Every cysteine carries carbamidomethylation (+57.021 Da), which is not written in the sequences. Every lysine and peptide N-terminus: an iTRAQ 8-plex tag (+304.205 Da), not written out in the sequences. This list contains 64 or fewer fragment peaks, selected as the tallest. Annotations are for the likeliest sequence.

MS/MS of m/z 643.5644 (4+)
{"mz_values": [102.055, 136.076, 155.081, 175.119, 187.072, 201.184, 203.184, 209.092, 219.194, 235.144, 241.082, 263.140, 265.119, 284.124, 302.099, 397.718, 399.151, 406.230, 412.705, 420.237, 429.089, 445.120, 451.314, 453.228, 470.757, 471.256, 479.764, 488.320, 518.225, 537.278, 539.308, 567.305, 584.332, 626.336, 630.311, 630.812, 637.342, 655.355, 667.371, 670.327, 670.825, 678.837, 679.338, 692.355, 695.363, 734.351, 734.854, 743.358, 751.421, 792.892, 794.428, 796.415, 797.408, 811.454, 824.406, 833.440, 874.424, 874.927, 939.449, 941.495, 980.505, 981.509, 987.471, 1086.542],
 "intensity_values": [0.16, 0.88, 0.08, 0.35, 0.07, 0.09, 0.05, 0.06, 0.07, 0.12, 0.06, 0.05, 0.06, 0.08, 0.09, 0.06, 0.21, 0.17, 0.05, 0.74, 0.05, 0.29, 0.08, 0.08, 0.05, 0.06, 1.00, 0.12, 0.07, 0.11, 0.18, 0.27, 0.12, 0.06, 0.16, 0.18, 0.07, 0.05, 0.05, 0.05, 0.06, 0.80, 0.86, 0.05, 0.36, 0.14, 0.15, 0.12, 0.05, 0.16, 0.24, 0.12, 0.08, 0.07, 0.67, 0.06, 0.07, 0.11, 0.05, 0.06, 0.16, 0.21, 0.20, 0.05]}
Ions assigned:
* 175.119 = y1 +R
* 811.454 = y7
* 406.230 = y7 2+
* 479.764 = y8 2+ +F
* 537.278 = y9 2+ +D
* 630.311 = y11 2+ +GE
* 678.837 = y12 2+ +P
* 743.358 = y13 2+ +E
* 792.892 = y14 2+ +V
* 874.424 = y15 2+ +Y
* 420.237 = b1 +D
* 567.305 = b2 +F
* 695.363 = b3 +Q
* 824.406 = b4 +E
* 987.471 = b5 +Y
* 1086.542 = b6 +V
* 626.336 = y5-NH3
* 794.428 = y7-NH3
* 397.718 = y7-NH3 2+
* 941.495 = y8-NH3
* 470.757 = y8-H2O 2+
* 471.256 = y8-NH3 2+
* 670.327 = y12-NH3 2+
* 734.351 = y13-H2O 2+
* 539.308 = a2
* 667.371 = a3
* 796.415 = a4
* 155.081 = int PG
* 187.072 = int GE
* 235.144 = int YV-CO
* 263.140 = int YV
* 284.124 = int EPG
* 302.099 = int GED
* 399.151 = int PGED
* 637.342 = int PASPQR
* 102.055 = imm(E)
* 136.076 = imm(Y)
* 630.812 = y11 2+ iso1
* 670.825 = y12-NH3 2+ iso1
* 679.338 = y12 2+ iso1
* 734.854 = y13-H2O 2+ iso1
* 797.408 = a4 iso1
* 874.927 = y15 2+ iso1
Putative IDs:
1. DFQEYVEPGEDFPASPQRR - high, 99%
Modifications: only the fixed ones | Formula: C107[13C]7H167N30[15N]O37 | Mass error: -2.3 ppm | Share of listed intensity explained: 84% | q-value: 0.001 | Source protein: Cytoplasmic dynein 1 light intermediate chain 1 (Dync1li1, Q9QXU8) | Residues: 193-211 | Measured neutral mass: 2570.228 Da | Order taken from the database: G9-E10, P13-R18

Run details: The sample was obtained from Rattus rattus. Sample conditions: material: INS-1E insulinoma cells; strain: INS-1E. The peptides result from digestion with trypsin. Instrument = LTQ Orbitrap Velos; fragmentation = HCD.